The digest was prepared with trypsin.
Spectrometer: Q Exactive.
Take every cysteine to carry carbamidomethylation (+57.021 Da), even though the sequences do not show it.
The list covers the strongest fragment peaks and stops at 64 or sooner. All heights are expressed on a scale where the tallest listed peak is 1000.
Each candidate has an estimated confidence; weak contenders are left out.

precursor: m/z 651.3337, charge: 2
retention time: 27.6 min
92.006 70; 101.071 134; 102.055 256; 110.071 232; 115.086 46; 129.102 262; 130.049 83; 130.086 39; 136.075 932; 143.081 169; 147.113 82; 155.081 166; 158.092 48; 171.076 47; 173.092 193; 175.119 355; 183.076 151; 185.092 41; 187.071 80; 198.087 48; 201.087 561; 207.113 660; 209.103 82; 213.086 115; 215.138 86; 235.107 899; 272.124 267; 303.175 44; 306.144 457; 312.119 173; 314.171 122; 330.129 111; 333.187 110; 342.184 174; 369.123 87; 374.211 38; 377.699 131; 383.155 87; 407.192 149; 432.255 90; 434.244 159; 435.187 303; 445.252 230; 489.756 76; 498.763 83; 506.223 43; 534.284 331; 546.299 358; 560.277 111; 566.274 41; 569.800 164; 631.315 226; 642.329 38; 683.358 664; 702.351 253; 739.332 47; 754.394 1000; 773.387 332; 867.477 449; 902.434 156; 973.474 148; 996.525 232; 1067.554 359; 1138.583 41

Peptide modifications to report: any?
Negative.

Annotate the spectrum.
- 102.055: immonium E
- 110.071: immonium H
- 115.086: int. AA-CO
- 136.075: immonium Y
- 143.081: int. AA
- 158.092: y1-NH3
- 173.092: int. AE-CO
- 175.119: y1
- 183.076: int. AE-H2O
- 201.087: int. AE
- 207.113: a2
- 209.103: int. AH
- 235.107: b2
- 272.124: int. AAE
- 306.144: b3
- 314.171: int. AEI
- 333.187: y3
- 342.184: y6^2
- 377.699: y7^2
- 407.192: a4
- 432.255: y4
- 434.244: y8^2
- 435.187: b4
- 489.756: y9-H2O^2
- 498.763: y9^2
- 534.284: y10^2
- 546.299: y5
- 569.800: y11^2
- 642.329: parent-H2O^2
- 683.358: y6
- 754.394: y7
- 867.477: y8
- 996.525: y9
- 1067.554: y10
- 1138.583: y11

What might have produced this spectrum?
YAAEIAHNVSAR 99%

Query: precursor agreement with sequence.
Taking 651.3335 as the calculated m/z, the error equals +0.3 ppm.